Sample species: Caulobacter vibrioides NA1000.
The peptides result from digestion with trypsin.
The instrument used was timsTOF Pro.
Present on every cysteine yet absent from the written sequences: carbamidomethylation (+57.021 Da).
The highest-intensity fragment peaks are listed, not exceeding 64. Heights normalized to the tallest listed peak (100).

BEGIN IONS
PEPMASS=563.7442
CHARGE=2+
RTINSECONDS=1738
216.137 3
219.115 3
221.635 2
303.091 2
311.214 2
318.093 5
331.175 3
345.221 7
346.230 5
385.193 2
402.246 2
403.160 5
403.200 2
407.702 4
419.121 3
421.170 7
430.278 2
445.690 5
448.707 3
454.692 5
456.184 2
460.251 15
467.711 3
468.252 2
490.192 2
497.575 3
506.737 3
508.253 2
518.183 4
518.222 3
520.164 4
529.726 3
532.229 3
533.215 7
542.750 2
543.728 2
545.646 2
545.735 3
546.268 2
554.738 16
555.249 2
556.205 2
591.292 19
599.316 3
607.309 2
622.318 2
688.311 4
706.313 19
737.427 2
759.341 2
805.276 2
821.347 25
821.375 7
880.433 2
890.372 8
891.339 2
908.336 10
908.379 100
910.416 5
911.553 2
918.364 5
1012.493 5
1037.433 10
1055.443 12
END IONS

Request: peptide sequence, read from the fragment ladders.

Neutral precursor mass: 1125.474 Da, from m/z 563.7442 at charge 2+.

Beginning at water plus a proton (19.018), read the y ions from the C-terminus:
y? 345.221: +326.203 = a stretch of undetermined residues
y? 460.251: +115.030 = D
y? 591.292: +131.041 = M
y? 706.313: +115.021 = D
y? 821.347: +115.034 = D
y? 908.379: +87.032 = S
y? 1055.443: +147.064 = F
Step from the last y ion to MH+: 71.04 = A

b ions: N-terminus first, starting mass one proton (1.007):
b2 219.115: +218.108 = a gap (could be A + F, in either order)
b4 421.170: +202.055 = a gap (could be D + S, in either order)

What the steps support is AFSDDMD(326.203 Da); they leave the rest open.

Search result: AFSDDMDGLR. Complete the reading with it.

GLR weighs 326.207, for the gap of 326.203.
Its calculated mass is 1125.476 Da, and the precursor gives 1125.474.

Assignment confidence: 99%
Explained peaks: 219.115: b2+, 318.093: internal SDD, 345.221: y3+, 403.160: b4-H2O+, 419.121: internal DMDG, 421.170: b4+, 445.690: y8-H2O++, 454.692: y8++, 460.251: y4+, 518.183: b5-H2O+, 554.738: prec-H2O++, 591.292: y5+, 688.311: y6-H2O+, 706.313: y6+, 821.347: y7+, 890.372: y8-H2O+, 891.339: y8-NH3+, 908.379: y8+, 1037.433: y9-H2O+, 1055.443: y9+